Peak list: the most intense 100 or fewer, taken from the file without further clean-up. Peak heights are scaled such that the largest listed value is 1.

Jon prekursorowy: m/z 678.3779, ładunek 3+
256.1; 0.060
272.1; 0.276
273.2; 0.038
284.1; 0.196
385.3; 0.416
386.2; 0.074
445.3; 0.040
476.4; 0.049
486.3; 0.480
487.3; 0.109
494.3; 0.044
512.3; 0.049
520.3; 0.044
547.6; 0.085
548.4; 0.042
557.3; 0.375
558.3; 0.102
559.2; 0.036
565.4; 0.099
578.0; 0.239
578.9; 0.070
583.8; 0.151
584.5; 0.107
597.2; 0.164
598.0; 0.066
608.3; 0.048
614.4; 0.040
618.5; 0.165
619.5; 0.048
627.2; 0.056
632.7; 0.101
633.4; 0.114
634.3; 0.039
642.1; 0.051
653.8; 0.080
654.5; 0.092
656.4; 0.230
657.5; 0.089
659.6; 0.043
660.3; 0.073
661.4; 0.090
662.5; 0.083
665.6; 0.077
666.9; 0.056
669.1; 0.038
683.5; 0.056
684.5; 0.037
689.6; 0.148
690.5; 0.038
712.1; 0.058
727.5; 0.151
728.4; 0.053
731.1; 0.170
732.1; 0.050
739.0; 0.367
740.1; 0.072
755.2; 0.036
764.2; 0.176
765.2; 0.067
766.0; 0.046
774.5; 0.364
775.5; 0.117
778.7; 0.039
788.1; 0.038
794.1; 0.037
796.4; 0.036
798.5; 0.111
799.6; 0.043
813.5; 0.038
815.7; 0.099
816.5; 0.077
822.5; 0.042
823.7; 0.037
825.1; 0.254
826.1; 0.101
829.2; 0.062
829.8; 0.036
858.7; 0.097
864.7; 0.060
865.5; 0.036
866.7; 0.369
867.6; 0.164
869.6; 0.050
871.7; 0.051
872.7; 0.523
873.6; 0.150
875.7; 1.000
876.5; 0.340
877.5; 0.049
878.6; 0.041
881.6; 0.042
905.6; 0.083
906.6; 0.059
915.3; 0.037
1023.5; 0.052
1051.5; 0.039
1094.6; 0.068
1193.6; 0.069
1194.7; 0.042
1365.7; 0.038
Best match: [Delta:H(2)C(2)]-SGIPLAELDELAAAVATLPR
Estimated probability: 0.85
PTMs: an acetaldehyde adduct on the N-terminus
Monoisotopic mass: 2032.1205 Da
Explained intensity: 55%
Cleavages seen: 12 of 19
Order taken from the database: S1-I3, P4-L5, E7-E10, P19-R20
Marked peaks: 875.7 -> y17^2+, 872.7 -> b18-18^2+, 486.3 -> y4, 385.3 -> y3, 557.3 -> y5, 866.7 -> y17-18^2+, 739.0 -> b15^2+, 774.5 -> b16^2+, 272.1 -> y2, 825.1 -> b17^2+, 656.4 -> y6, 284.1 -> b3, 618.5 -> b12^2+, 727.5 -> y7, 689.6 -> b14^2+, 798.5 -> y8, 487.3 -> y4 iso1, 558.3 -> y5 iso1, 565.4 -> b6, 661.4 -> y13-18^2+, 657.5 -> y6 iso1, 386.2 -> y3 iso1, 256.1 -> a3, 728.4 -> y7 iso1, 869.6 -> y9, 476.4 -> b5-18, 494.3 -> b5, 799.6 -> y8 iso1, 881.6 -> b18^2+, 1051.5 -> b10

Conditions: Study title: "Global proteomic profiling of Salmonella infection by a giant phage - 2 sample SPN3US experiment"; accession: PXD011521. The peptides result from digestion with trypsin. Which instrument? LTQ Orbitrap Velos. Low-resolution MS/MS; allow 0.5 m/z on fragment masses.